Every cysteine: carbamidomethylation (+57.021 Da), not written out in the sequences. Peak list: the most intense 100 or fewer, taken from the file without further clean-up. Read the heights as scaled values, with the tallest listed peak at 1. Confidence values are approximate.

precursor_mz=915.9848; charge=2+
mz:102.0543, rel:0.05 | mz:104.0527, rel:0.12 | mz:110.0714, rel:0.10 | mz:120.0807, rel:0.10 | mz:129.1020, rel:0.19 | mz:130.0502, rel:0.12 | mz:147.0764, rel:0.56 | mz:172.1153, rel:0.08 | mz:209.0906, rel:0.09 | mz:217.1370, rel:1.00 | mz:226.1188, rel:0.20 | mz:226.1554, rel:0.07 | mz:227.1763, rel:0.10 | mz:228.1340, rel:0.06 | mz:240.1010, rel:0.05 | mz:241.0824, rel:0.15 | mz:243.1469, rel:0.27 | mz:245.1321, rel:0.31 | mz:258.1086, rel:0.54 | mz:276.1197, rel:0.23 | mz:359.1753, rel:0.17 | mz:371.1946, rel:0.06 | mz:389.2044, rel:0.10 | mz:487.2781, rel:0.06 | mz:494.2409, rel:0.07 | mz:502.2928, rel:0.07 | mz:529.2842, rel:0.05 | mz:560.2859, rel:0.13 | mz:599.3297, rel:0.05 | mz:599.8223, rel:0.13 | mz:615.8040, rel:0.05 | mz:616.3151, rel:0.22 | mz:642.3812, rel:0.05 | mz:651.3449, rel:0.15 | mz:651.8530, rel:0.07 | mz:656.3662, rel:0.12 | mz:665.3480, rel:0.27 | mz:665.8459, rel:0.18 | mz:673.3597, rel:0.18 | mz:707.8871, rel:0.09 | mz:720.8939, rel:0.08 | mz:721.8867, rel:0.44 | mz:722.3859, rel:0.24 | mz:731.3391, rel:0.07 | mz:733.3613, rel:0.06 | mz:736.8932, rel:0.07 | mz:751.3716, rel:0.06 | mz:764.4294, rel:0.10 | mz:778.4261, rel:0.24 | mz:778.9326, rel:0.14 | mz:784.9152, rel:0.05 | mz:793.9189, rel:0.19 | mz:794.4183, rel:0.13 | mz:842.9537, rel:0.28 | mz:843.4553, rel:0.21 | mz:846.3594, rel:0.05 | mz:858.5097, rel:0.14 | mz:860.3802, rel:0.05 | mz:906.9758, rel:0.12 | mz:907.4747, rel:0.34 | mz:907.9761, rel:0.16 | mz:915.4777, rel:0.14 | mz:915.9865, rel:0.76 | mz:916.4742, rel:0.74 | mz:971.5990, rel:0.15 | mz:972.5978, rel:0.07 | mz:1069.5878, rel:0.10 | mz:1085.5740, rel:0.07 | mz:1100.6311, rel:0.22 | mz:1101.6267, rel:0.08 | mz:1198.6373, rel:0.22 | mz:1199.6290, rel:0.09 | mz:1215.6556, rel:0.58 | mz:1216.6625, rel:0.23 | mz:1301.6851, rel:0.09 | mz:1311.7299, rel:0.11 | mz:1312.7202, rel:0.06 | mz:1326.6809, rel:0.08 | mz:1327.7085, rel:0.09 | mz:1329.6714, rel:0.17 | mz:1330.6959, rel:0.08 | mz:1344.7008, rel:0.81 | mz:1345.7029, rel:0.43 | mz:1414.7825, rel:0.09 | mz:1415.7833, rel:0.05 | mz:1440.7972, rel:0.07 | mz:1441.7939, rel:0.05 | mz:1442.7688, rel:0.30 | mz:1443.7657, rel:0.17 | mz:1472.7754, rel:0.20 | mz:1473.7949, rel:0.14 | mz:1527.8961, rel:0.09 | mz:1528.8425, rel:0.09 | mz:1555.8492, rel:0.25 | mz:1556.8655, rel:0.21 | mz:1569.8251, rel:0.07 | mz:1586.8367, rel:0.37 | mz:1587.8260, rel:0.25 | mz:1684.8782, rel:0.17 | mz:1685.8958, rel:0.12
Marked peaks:
147.08 → y1
276.12 → y2
389.20 → y3
502.29 → y4
858.51 → y7
971.60 → y8
1100.63 → y9
1215.66 → y10
1344.70 → y11
1472.78 → y12
736.89 → y12++
1586.84 → y13
793.92 → y13++
245.13 → b2
359.18 → b3
487.28 → b4
616.32 → b5
731.34 → b6
860.38 → b7
615.80 → b10++
1329.67 → b11
665.35 → b11++
1442.77 → b12
721.89 → b12++
1555.85 → b13
778.43 → b13++
1684.88 → b14
842.95 → b14++
130.05 → y1-NH3
258.11 → y2-H2O
371.19 → y3-H2O
1198.64 → y10-NH3
599.33 → y10-H2O++
599.82 → y10-NH3++
1326.68 → y11-H2O
1569.83 → y13-NH3
784.92 → y13-H2O++
217.14 → a2
1301.69 → a11
906.98 → precursor-H2O++
907.47 → precursor-NH3++
915.99 → precursor++
227.18 → int(LL)
228.13 → int(IN)
243.15 → int(NK)
102.05 → immonium E
104.05 → immonium M
665.85 → b11++ isotope
722.39 → b12++ isotope
778.93 → b13++ isotope
794.42 → y13++ isotope
843.46 → b14++ isotope
907.98 → precursor-NH3++ isotope
972.60 → y8 isotope
1101.63 → y9 isotope
1216.66 → y10 isotope
1345.70 → y11 isotope
1443.77 → b12 isotope
1556.87 → b13 isotope
1685.90 → b14 isotope
Proposed peptide: MINKEDELRTVLLEQ
How sure: 99%
PTMs: none; Intensity explained: 74%; Bonds covered: 12 of 14; Protein: NAD kinase 2, mitochondrial (NADK2, Q4G0N4); Protein positions: 428-442; Protein's organism: Homo sapiens; Observed mass: 1829.955 Da

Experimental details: Biological source: Homo sapiens. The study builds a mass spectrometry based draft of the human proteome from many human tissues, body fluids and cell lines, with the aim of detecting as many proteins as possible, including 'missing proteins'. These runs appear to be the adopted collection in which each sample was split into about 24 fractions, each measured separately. Fragmentation was done with HCD.